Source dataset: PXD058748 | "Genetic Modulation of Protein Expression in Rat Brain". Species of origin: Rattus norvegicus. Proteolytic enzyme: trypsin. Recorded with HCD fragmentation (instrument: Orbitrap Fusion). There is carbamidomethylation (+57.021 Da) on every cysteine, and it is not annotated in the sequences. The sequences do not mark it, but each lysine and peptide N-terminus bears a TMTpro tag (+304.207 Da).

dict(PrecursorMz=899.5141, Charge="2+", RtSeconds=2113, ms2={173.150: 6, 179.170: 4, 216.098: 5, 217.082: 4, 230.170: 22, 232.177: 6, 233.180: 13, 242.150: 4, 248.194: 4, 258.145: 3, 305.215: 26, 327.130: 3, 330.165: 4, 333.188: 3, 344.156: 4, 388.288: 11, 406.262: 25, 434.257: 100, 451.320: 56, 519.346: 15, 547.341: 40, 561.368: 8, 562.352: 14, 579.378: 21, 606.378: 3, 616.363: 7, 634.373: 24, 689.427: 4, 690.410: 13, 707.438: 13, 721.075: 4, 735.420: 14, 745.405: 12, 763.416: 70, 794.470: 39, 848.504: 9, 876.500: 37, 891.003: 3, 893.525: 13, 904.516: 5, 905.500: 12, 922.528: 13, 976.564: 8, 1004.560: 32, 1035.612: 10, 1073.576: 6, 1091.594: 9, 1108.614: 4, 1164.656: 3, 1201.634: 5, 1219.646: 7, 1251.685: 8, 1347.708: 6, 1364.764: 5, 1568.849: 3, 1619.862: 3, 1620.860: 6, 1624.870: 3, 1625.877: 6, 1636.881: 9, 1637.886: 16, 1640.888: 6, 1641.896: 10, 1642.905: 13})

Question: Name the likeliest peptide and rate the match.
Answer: EISELQSQQK - 0.99

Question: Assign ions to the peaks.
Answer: 216.098 (internal QS); 217.082 (internal SE); 242.150 (internal LQ); 305.215 (intact tag); 330.165 (internal ISE); 344.156 (internal QSQ); 406.262 (a1); 434.257 (b1); 451.320 (y1); 519.346 (a2); 547.341 (b2); 561.368 (y2-H2O); 562.352 (y2-NH3); 579.378 (y2); 606.378 (a3); 616.363 (b3-H2O); 634.373 (b3); 689.427 (y3-H2O); 690.410 (y3-NH3); 707.438 (y3); 735.420 (a4); 745.405 (b4-H2O); 763.416 (b4); 794.470 (y4); 848.504 (a5); 876.500 (b5); 891.003 (precursor-NH3++); 904.516 (y5-H2O); 905.500 (y5-NH3); 922.528 (y5); 976.564 (a6); 1004.560 (b6); 1035.612 (y6); 1073.576 (b7-H2O); 1091.594 (b7); 1164.656 (y7); 1201.634 (b8-H2O); 1219.646 (b8); 1251.685 (y8); 1347.708 (b9); 1364.764 (y9)